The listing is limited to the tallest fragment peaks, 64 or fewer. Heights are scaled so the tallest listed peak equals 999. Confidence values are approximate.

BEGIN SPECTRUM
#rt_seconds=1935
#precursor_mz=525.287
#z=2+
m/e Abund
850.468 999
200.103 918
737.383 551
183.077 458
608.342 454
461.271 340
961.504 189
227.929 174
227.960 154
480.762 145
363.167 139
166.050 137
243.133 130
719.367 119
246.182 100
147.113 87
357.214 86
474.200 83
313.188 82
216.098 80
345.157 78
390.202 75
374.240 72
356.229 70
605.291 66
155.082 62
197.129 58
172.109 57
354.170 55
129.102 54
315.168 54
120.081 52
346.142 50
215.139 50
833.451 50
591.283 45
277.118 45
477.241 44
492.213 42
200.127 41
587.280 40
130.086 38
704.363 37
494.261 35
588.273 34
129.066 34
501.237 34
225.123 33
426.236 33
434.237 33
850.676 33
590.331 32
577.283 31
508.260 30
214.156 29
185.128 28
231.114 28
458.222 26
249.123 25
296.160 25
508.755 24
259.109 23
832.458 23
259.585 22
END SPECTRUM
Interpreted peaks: 147.11 (y1+ +K) | 246.18 (y2+ +V) | 374.24 (y3+ +Q) | 461.27 (y4+ +S) | 608.34 (y5+ +F) | 737.38 (y6+ +E) | 850.47 (y7+ +L) | 200.10 (b2+ +AQ) | 313.19 (b3+ +L) | 129.10 (y1-H2O+) | 130.09 (y1-NH3+) | 356.23 (y3-H2O+) | 357.21 (y3-NH3+) | 590.33 (y5-H2O+) | 719.37 (y6-H2O+) | 832.46 (y7-H2O+) | 961.50 (y8-NH3+) | 480.76 (y8-H2O++) | 183.08 (b2-NH3+) | 296.16 (b3-NH3+) | 172.11 (a2+) | 215.14 (LE-CO internal) | 216.10 (SQ internal) | 225.12 (LE-H2O internal) | 243.13 (LE internal) | 249.12 (EF-CO internal) | 259.11 (EF-H2O internal) | 277.12 (EF internal) | 315.17 (SQV internal) | 345.16 (FSQ-H2O internal) | 363.17 (FSQ internal) | 390.20 (LEF internal) | 492.21 (EFSQ internal) | 120.08 (imm F)
Likeliest peptide: AQLEFSQVK
Conf.: almost certain
Could also be: none found
Modifications: none; Chemical formula: C47H76N12O15; Explained intensity: 79%; Cleavages seen: 7 of 8; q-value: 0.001; Neutral mass: 1048.559 Da; Order taken from the database: A1-Q2

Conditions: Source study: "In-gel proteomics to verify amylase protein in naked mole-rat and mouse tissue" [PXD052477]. Species in the dataset: Mus musculus and Heterocephalus glaber. Recorded for this sample: extract: in-gel tryptic digest. The digesting enzyme was trypsin. Mass spectrometer: Orbitrap Exploris 480. Fragmentation method: HCD.